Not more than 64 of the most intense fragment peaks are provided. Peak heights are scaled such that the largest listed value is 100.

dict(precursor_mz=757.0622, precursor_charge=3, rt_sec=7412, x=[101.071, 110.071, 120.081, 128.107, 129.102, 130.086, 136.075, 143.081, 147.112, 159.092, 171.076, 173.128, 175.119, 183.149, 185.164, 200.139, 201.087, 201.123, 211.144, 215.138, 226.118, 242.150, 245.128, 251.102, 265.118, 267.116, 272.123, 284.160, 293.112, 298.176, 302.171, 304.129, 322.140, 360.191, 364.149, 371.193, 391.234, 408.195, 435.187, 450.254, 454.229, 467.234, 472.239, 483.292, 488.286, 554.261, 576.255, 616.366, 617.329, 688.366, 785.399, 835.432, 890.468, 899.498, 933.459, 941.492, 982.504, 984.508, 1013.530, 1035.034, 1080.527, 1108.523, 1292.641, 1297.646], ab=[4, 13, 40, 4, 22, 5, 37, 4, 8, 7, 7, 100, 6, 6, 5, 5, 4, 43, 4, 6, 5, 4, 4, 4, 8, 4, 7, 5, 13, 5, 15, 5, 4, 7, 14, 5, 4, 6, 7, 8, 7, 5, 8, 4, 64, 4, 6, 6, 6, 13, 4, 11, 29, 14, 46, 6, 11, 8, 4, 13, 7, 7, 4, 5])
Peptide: SITSTPLSGKESVFFAEPPFK (99%)
Modifications: none
Mass error: -1.3 ppm
Explained intensity: 60%
Source protein: Ankycorbin (RAI14, Q9P0K7)
Location: 293-313
Observed mass: 2268.165 Da
Residues whose order the peaks leave open: S1-I2, S4-T5, P6-L7, S8-K10, E11-V13, P19-F20
Peak labels: 120.08 immonium F, 129.10 y1-H2O+, 130.09 y1-NH3+, 147.11 y1+, 173.13 a2+, 183.15 internal PL-CO, 201.09 internal AE, 201.12 b2+, 211.14 internal PL, 215.14 internal IT, 245.13 internal PF, 284.16 b3-H2O+, 298.18 internal PLS, 302.17 b3+, 371.19 b4-H2O+, 391.23 y3+, 472.24 b5-H2O+, 483.29 internal PLSGK, 488.29 y4+, 617.33 y5+, 688.37 y6+, 785.40 y14++, 835.43 y7+, 890.47 y16++, 982.50 y8+, 984.51 y18++, 1035.03 y19++, 1297.65 y11+

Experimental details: Sample: Homo sapiens. Conditions of this sample: method: strong cation exchange fractionation; extract: strong cation exchange peptide fraction; fraction: SCX fraction X. Peptides were produced with trypsin as the protease. Fragmentation was done with HCD.